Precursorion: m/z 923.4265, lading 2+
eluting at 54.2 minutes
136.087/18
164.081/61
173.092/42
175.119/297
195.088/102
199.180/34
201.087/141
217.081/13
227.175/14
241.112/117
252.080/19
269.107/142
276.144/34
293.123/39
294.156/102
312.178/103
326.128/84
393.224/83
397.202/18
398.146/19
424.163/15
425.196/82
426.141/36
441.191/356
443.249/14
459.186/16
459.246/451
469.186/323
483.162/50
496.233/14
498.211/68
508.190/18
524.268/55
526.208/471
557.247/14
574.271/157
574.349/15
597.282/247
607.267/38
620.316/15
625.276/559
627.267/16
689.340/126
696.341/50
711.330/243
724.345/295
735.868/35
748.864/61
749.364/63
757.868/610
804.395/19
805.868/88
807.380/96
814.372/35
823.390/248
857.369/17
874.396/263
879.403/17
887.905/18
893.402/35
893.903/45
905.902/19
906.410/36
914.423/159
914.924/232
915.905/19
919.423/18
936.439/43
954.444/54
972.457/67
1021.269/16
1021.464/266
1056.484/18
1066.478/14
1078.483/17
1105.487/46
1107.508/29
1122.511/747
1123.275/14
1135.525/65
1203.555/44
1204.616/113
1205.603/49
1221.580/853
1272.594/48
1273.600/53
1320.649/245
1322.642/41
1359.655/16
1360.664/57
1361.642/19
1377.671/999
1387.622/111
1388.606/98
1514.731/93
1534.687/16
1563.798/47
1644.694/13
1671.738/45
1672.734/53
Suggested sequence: AEMHGVVTFYHDFHR (confidence 0.99)
Elemental formula: C84H116N24O22S
Calculated mass: 1844.8417 Da
Error: -1.7 ppm
Matched intensity: 87%
Backbone bonds with an ion: 14 of 14
Source protein: Formate dehydrogenase subunit gamma (EHO51_01445, A0A3G8M0S5)
Residues: 57-71
Neutral mass: 1844.838 Da
Order not shown by the fragments: none
Fragment annotation:
m/z 175.119: y1
m/z 312.178: y2
m/z 459.246: y3
m/z 574.271: y4
m/z 711.330: y5
m/z 874.396: y6
m/z 1021.464: y7
m/z 1122.511: y8
m/z 1221.580: y9
m/z 1320.649: y10
m/z 1377.671: y11
m/z 689.340: y11++
m/z 1514.731: y12
m/z 757.868: y12++
m/z 823.390: y13++
m/z 887.905: y14++
m/z 201.087: b2
m/z 469.186: b4
m/z 526.208: b5
m/z 625.276: b6
m/z 724.345: b7
m/z 972.457: b9
m/z 1135.525: b10
m/z 1272.594: b11
m/z 1387.622: b12
m/z 1534.687: b13
m/z 1671.738: b14
m/z 557.247: y4-NH3
m/z 857.369: y6-NH3
m/z 1105.487: y8-NH3
m/z 1359.655: y11-H2O
m/z 748.864: y12-H2O++
m/z 879.403: y14-NH3++
m/z 607.267: b6-H2O
m/z 807.380: b8-H2O
m/z 954.444: b9-H2O
m/z 173.092: a2
m/z 441.191: a4
m/z 498.211: a5
m/z 597.282: a6
m/z 914.423: p-H2O++
m/z 914.924: p-NH3++
m/z 195.088: internal-HG
m/z 241.112: internal-MH-CO
m/z 269.107: internal-MH
m/z 294.156: internal-HGV
m/z 326.128: internal-MHG
m/z 393.224: internal-HGVV
m/z 398.146: internal-EMH
m/z 425.196: internal-MHGV
m/z 749.364: y12-H2O++ isotope
m/z 1273.600: b11 isotope
m/z 1672.734: b14 isotope

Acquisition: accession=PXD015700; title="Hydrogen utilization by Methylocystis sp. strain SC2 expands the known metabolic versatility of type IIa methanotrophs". This one is from Methylocystis hydrogenophila. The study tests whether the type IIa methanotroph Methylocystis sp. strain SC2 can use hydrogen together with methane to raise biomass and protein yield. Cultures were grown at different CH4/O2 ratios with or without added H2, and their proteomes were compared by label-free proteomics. The sample: strain: SC2; material: cells. The proteins underwent trypsin digestion. Measurements were performed with Q Exactive as the instrument.